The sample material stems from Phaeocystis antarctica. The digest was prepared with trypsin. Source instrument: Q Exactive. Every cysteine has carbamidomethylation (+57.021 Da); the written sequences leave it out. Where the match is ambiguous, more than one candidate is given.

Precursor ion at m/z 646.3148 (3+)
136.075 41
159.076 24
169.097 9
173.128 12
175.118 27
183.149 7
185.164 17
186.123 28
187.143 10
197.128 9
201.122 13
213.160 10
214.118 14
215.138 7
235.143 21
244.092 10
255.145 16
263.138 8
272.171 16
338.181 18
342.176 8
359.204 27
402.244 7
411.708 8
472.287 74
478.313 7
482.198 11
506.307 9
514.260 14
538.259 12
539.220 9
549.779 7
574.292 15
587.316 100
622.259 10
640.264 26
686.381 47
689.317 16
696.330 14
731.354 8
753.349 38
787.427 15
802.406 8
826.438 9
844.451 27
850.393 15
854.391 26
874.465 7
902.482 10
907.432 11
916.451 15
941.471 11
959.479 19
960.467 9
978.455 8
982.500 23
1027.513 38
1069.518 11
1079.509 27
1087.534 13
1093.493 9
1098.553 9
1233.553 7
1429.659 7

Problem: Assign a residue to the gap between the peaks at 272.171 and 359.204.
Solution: It works out to 87.033, which fits serine (S) (residue mass 87.032).

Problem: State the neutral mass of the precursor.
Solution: The m/z less the proton mass (1.00728), all multiplied by 3, is 1935.923 Da.

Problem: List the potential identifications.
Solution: {"GTGGEHTPIGADGTVDISPR": "99%"}

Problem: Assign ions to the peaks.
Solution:
159.08	b2
173.13	internal-TV-CO
175.12	y1
201.12	internal-TV
244.09	internal-GGE
255.15	y2-NH3
272.17	y2
342.18	y3-NH3
359.20	y3
472.29	y4
539.22	b6
587.32	y5
622.26	b7-H2O
640.26	b7
686.38	y6
787.43	y7
826.44	y8-H2O
844.45	y8
850.39	b9
907.43	b10
941.47	y9-H2O
959.48	y9
978.46	b11
1069.52	y11-H2O
1087.53	y11
1093.49	b12
1233.55	b14-H2O

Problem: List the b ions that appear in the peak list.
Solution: b2, b6, b7, b9, b10, b11 and b12.

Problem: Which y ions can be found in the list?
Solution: y1, y2, y3, y4, y5, y6, y7, y8, y9 and y11.